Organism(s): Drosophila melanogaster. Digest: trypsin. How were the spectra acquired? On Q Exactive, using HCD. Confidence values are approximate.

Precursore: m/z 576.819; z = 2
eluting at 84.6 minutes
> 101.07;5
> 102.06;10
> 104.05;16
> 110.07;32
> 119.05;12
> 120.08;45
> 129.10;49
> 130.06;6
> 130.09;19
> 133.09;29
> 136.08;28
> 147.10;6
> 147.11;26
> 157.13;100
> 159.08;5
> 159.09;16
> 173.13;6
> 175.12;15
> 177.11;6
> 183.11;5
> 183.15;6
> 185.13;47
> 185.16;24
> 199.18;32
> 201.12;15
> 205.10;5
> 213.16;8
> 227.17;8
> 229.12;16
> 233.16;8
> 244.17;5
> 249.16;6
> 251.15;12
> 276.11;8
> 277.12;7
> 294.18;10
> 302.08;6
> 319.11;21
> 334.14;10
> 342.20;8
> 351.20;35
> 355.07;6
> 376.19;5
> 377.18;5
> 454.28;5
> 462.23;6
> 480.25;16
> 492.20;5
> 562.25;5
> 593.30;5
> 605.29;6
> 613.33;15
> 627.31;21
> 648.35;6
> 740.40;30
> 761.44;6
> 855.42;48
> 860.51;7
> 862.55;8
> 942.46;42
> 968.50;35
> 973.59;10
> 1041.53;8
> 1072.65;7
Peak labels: 147.11 is y1 +K, 294.18 is y2 +F, 351.20 is y3 +G, 480.25 is y4 +E, 627.31 is y5 +F, 740.40 is y6 +L, 855.42 is y7 +D, 968.50 is y8 +I, 185.13 is b2 +AL, 129.10 is y1-H2O, 130.09 is y1-NH3, 462.23 is y4-H2O, 157.13 is a2, 199.18 is internal LI-CO, 201.12 is internal ID-CO, 205.10 is internal GF, 227.17 is internal LI, 229.12 is internal ID, 277.12 is internal FE, 334.14 is internal FEG, 342.20 is internal LID, 376.19 is internal DLF, 102.06 is immonium E, 120.08 is immonium F
First choice: ALIDLFEGFK - 0.99
Explained intensity: 58%
Bond coverage: 8 of 9
Protein: Clathrin heavy chain (Chc, P29742)
Residues: 698-707
Taxon: Drosophila melanogaster
Measured neutral mass: 1151.623 Da
Order taken from the database: A1-L2